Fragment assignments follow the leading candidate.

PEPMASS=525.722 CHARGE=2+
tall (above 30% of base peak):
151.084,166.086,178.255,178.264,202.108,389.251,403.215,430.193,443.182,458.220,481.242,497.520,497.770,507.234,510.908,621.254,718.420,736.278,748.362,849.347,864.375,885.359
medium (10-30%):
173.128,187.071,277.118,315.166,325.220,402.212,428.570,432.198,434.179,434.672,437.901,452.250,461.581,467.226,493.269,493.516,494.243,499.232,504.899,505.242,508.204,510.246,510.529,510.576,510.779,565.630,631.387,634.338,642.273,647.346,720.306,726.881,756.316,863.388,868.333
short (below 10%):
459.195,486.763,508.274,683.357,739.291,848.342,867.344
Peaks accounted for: 166.09 y1, 621.25 y5, 736.28 y6, 864.38 y7, 187.07 b2, 315.17 b3, 430.19 b4, 642.27 b6, 756.32 b7, 885.36 b8, 443.18 b8++, 277.12 y2-H2O, 739.29 b7-NH3, 867.34 b8-H2O, 868.33 b8-NH3, 434.18 b8-H2O++, 434.67 b8-NH3++
Peptide call: GEKDPDNEF
P(correct): 0.99
Runners-up: none found
PTMs: none
Elemental formula: C44H63N11O19
Theoretical neutral mass: 1049.4302 Da
Share of listed intensity explained: 31%

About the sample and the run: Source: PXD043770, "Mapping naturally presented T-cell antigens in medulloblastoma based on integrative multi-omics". The sample was prepared from Homo sapiens. The sample: material: brain tumor tissue; clinical group: medulloblastoma; extract: HLA class I immunoprecipitation (W6/32). The peptides were measured without protease digestion. Fragment spectra were generated by CID and measured on Orbitrap Fusion Lumos.